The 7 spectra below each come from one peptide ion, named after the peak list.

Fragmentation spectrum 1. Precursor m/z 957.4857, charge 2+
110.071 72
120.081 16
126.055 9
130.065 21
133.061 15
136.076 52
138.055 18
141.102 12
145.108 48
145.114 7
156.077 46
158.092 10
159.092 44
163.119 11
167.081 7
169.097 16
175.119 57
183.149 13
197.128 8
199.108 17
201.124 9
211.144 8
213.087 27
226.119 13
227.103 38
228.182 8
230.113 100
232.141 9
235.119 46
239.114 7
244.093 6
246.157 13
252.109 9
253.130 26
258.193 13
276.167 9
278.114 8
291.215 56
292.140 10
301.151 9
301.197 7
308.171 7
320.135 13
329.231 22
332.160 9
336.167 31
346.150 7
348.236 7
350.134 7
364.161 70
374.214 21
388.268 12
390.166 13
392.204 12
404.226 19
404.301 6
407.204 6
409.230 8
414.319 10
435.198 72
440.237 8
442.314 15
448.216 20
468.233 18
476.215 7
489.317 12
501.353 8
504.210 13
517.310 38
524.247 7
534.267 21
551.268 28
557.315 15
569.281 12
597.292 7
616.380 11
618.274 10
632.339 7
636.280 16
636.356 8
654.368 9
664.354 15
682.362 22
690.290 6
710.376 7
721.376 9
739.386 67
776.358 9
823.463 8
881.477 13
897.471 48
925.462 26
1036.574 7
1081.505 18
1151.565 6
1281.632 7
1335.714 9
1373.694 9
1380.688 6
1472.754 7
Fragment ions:
y1 +R 175.119
y3 +PH 409.230
y5 +GM 597.292
y6 +L 710.376
y7 +I 823.463
y9 +NV 1036.574
y12 +GIE 1335.714
b1 +(itraq4)-S 232.141
b3 +SE 448.216
b5 +MG 636.280
y1-NH3 158.092
y3-NH3 392.204
immonium H 110.071
whole tag 145.108
Top candidate: (itraq4)-SSEMGIENVILGMPHR 0.90
Calculated mass: 1912.9621 Da
Precursor mass error: -2.7 ppm
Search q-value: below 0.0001
Observed mass: 1912.957 Da

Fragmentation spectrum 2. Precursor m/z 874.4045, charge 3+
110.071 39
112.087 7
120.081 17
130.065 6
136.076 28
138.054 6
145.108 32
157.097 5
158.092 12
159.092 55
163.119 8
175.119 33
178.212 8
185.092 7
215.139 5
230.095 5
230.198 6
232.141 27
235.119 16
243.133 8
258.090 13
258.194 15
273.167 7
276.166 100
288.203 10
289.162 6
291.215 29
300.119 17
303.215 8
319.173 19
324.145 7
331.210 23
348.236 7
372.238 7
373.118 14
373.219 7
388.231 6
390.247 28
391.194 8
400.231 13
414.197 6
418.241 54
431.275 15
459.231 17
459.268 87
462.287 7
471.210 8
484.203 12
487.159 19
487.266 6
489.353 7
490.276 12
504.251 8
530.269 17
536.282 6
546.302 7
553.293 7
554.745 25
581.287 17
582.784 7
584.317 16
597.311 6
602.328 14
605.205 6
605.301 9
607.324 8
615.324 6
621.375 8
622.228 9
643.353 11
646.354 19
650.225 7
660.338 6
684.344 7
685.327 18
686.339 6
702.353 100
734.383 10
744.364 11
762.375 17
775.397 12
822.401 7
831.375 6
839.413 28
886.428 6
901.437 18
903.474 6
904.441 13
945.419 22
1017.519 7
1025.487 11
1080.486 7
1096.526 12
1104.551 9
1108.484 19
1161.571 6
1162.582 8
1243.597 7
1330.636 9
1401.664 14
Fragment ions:
y1 +R 175.119
y2 +T 276.166
y3 +D 391.194
y6 +GVV 646.354
y7 +E 775.397
y8 +E 904.441
y9 +L 1017.519
y10 +S 1104.551
y11 +G 1161.571
y11(2+) 581.287
b1 +(itraq4)-S 232.141
b2 +S 319.173
b3 +V 418.241
b5 +PS 602.328
b8 +PSD 901.437
y1-NH3 158.092
y8-H2O 886.428
b3-H2O 400.231
b5-H2O 584.317
a3 390.247
int(PSD) 300.119
int(PSPSD) 484.203
immonium R-NH3 112.087
immonium W 159.092
whole tag 145.108
y11 13C 1162.582
Top candidate: (itraq4)-SSVPSPSDWEEDGSLEEGVVDTR 0.99
Calculated mass: 2620.1898 Da
Precursor mass error: +0.7 ppm
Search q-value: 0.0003
Observed mass: 2620.192 Da

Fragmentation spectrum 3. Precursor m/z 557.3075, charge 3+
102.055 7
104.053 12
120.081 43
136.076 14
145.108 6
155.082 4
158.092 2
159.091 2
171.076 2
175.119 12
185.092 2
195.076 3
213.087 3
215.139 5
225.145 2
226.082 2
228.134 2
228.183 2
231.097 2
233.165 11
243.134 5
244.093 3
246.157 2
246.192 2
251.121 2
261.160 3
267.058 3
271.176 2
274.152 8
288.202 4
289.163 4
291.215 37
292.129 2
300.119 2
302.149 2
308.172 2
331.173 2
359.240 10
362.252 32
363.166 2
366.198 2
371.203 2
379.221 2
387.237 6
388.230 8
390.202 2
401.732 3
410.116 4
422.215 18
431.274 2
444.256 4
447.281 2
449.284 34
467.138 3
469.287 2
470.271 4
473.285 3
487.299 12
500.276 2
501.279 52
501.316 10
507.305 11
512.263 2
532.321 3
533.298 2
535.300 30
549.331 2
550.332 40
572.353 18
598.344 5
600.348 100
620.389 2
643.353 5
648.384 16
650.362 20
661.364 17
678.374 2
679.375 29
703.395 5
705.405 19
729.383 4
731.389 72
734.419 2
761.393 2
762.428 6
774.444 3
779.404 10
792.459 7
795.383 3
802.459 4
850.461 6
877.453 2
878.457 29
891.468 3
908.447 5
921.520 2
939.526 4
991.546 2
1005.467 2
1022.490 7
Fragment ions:
y1 +K(itraq4) 291.215
y2 +A 362.252
y3 +S 449.284
y3(2+) 225.145
y4 +T 550.332
y5 +E 679.375
y6 +I 792.459
y7 +F 939.526
y7(2+) 470.271
b1 +(itraq4)-E 274.152
b2 +L 387.237
b3 +N 501.279
b4 +V 600.348
b5 +M 731.389
b6 +F 878.457
b7 +I 991.546
y3-H2O 431.274
y4-H2O 532.321
y5-H2O 661.364
y6-H2O 774.444
y7-H2O 921.520
a1 246.157
a2 359.240
a3 473.285
a4 572.353
a5 703.395
a6 850.461
int(ET-H2O) 213.087
int(IE-CO) 215.139
int(LN) 228.134
int(ET) 231.097
int(FI-CO) 233.165
int(IE) 243.134
int(FI) 261.160
int(FIE) 390.202
immonium E 102.055
immonium M 104.053
immonium F 120.081
whole tag 145.108
Top candidate: (itraq4)-ELNVMFIETSAK(itraq4) 0.99
Calculated mass: 1668.9000 Da
Precursor mass error: +0.4 ppm
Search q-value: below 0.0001
Observed mass: 1668.901 Da

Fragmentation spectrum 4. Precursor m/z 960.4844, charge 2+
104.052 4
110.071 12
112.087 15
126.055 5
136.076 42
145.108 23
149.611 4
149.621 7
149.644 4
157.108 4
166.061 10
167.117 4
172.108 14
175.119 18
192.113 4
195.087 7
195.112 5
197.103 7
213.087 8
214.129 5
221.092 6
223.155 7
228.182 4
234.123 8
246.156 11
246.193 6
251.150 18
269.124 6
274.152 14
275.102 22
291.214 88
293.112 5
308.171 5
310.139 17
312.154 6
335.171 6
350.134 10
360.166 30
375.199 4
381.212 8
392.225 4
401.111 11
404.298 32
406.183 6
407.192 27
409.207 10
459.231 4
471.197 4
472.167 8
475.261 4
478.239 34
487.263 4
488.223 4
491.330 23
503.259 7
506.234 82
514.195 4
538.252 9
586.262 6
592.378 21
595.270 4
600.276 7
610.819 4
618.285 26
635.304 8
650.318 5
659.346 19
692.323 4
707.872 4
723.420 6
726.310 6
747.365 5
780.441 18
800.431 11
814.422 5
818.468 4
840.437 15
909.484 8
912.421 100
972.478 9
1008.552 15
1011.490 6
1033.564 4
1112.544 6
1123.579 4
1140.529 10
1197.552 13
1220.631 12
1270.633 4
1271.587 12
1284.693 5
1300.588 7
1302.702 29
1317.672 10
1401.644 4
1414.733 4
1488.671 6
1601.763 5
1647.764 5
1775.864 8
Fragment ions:
y1 +K(itraq4) 291.214
y2 +L 404.298
y3 +S 491.330
y4 +T 592.378
y5 +M 723.420
y6 +G 780.441
y7 +E 909.484
y8 +V 1008.552
y9 +D 1123.579
y10 +P 1220.631
y10(2+) 610.819
y11 +P 1317.672
y11(2+) 659.346
y12 +P 1414.733
y12(2+) 707.872
b2 +(ac)-SY 293.112
b3 +G 350.134
b4 +R 506.234
b8 912.421
b9 +V 1011.490
b10 +E 1140.529
b11 +G 1197.552
b2-H2O 275.102
b4-H2O 488.223
b5-NH3 586.262
a4 478.239
int(PP-CO) 167.117
int(PP) 195.112
int(PD) 213.087
int(GR) 214.129
int(YG) 221.092
int(PPD) 310.139
int(PDV) 312.154
int(PPPD) 407.192
int(PPDV) 409.207
int(PPDVE) 538.252
int(PPDVEG) 595.270
int(PPPDVE) 635.304
immonium M 104.052
immonium R-NH3 112.087
immonium Y 136.076
whole tag 145.108
Top candidate: (ac)-SYGRPPPDVEGMTSLK(itraq4) 0.99
Calculated mass: 1918.9580 Da
Precursor mass error: -2.0 ppm
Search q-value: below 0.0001
Observed mass: 1918.954 Da

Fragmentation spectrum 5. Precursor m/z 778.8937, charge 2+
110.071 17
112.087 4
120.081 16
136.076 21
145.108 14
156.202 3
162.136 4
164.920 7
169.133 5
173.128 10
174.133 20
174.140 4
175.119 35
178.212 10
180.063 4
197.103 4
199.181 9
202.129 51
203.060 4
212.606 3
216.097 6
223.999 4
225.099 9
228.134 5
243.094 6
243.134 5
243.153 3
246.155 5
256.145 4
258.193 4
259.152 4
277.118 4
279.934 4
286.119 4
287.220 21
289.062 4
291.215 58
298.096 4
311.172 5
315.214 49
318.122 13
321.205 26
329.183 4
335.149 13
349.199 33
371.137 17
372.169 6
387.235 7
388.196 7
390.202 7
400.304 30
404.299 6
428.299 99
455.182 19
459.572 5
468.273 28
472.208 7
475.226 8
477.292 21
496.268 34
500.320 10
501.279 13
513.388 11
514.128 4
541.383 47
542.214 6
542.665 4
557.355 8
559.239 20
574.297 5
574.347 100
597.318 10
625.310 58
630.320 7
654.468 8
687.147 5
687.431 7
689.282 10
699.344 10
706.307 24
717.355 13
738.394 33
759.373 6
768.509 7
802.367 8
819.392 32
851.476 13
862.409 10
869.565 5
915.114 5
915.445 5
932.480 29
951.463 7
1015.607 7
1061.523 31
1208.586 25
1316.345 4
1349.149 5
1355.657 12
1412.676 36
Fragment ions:
y1 +R 175.119
y2 +C(cam) 335.149
y3 +H 472.208
y4 +S 559.239
y5 +F 706.307
y6 +L 819.392
y7 +L 932.480
y8 +E 1061.523
y9 +F 1208.586
y10 +F 1355.657
b1 +(itraq4)-G 202.129
b2 +F 349.199
b3 +F 496.268
b4 +E 625.310
b5 +L 738.394
b6 +L 851.476
y2-NH3 318.122
y3-NH3 455.182
y4-NH3 542.214
y5-NH3 689.282
y6-NH3 802.367
y7-NH3 915.445
a1 174.133
a2 321.205
a3 468.273
a4 597.318
int(SH-CO) 197.103
int(SH) 225.099
int(EL) 243.134
int(FE) 277.118
int(HC(cam)) 298.096
int(FSH) 372.169
int(FEL) 390.202
immonium H 110.071
immonium R-NH3 112.087
immonium F 120.081
whole tag 145.108
Top candidate: (itraq4)-GFFELLFSHC(cam)R 0.99
Calculated mass: 1555.7728 Da
Precursor mass error: +0.1 ppm
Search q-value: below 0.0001
Observed mass: 1555.773 Da

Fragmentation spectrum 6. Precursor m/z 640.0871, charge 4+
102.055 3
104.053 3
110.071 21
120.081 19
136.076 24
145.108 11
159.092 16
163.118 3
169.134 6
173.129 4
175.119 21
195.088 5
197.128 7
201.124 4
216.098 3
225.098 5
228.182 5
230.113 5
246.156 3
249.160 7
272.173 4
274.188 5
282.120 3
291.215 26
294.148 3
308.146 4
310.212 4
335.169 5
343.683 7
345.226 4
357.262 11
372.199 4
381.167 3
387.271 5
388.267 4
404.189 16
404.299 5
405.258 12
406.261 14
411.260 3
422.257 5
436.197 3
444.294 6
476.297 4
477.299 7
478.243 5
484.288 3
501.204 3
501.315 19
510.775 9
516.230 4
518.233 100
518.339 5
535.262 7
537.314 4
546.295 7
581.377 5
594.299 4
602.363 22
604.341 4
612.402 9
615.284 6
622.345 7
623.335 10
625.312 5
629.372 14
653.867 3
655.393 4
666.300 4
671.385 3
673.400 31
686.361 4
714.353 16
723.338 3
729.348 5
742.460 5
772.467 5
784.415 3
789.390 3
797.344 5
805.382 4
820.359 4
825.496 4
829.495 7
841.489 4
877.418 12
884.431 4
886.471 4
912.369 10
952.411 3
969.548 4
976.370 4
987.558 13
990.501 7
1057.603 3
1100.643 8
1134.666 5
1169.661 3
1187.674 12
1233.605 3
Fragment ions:
y1 +R 175.119
y2 +V 274.188
y3 +L 387.271
y4 +N 501.315
y5 +T 602.363
y6 +A 673.400
y7 +V 772.467
y8 +G 829.495
y10 +GT 987.558
y11 +L 1100.643
y12 +S 1187.674
y15(2+) +WGH 784.415
b3 +(itraq4)-SGD 404.189
b4 +N 518.233
b5 +P 615.284
b6 +V 714.353
b7 +Y 877.418
b8 +I 990.501
b10 +WG 1233.605
b12(2+) +HS 729.348
y4-NH3 484.288
y6-H2O 655.393
y10-H2O 969.548
y12-H2O 1169.661
y13-H2O(2+) 653.867
b4-NH3 501.204
b16-H2O(2+) 884.431
a6 686.361
int(PV-CO) 169.134
int(SL-CO) 173.129
int(GH) 195.088
int(PV) 197.128
int(SL) 201.124
int(TN) 216.098
int(HS) 225.098
int(GHS) 282.120
int(WGH) 381.167
immonium H 110.071
immonium Y 136.076
immonium W 159.092
whole tag 145.108
Top candidate: (itraq4)-SGDNPVYIWGHSLGTGVATNLVR 0.99
Calculated mass: 2556.3207 Da
Precursor mass error: -0.5 ppm
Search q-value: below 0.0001
Observed mass: 2556.319 Da

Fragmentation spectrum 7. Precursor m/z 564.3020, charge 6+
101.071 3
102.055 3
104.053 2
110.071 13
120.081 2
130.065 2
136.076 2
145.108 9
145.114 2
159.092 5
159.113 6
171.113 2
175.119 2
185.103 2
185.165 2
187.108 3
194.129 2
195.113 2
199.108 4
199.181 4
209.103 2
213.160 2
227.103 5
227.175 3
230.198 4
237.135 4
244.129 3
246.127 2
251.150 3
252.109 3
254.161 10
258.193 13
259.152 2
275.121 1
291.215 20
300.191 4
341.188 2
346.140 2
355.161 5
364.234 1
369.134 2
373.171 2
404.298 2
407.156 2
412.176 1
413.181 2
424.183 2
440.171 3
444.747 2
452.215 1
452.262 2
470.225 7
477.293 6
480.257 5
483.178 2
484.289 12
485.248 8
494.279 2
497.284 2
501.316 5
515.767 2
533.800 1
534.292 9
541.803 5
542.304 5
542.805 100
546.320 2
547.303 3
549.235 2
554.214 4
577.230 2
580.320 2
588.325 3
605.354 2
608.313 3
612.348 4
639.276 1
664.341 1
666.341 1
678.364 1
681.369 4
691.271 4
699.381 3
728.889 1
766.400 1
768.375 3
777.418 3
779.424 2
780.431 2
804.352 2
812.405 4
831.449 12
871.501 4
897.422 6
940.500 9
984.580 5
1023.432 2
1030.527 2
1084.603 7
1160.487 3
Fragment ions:
y1 +K(itraq4) 291.215
y2 +W 477.293
y3 +Q 605.354
y5 +PE 831.449
y6(2+) +R 494.279
y7 +P 1084.603
y7(2+) 542.805
y10(2+) +GVD 678.364
y11(2+) +T 728.889
y12(2+) +P 777.418
b1 +(itraq4)-I 258.193
b3 +PE 484.289
b4 +Q 612.348
b5 +S 699.381
b20(3+) 766.400
y3-NH3 588.325
y7-H2O(2+) 533.800
y7-NH3(2+) 534.292
b5-H2O 681.369
b6-H2O 780.431
a1 230.198
int(SV-CO) 159.113
int(PT-CO) 171.113
int(VL-CO) 185.165
int(SV) 187.108
int(PT) 199.108
int(LL-CO) 199.181
int(HA) 209.103
int(VL) 213.160
int(PE) 227.103
int(LL) 227.175
int(LH) 251.150
int(HN) 252.109
int(PR) 254.161
int(SVL) 300.191
int(PEQ) 355.161
int(LLH) 364.234
int(HAC(cam)) 369.134
int(TGVD) 373.171
int(HAC(cam)A) 440.171
int(PTGVD) 470.225
int(PRPE) 480.257
int(C(cam)AHN) 483.178
int(PRPEQ) 608.313
immonium Q 101.071
immonium E 102.055
immonium H 110.071
immonium W 159.092
whole tag 145.108
Top candidate: (itraq4)-IPEQSVLLLHAC(cam)AHNPTGVDPRPEQWK(itraq4) 0.99
Calculated mass: 3379.7703 Da
Precursor mass error: -0.6 ppm
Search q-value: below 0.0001
Observed mass: 3379.768 Da

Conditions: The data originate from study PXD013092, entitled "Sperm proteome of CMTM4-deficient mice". The sample was obtained from Mus musculus. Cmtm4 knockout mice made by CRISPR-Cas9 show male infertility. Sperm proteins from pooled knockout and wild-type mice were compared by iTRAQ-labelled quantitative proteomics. Recorded for this sample: material: sperm; itraq mix: Cmtm4 knockout and wild type. enzyme=trypsin. Measured on Q Exactive.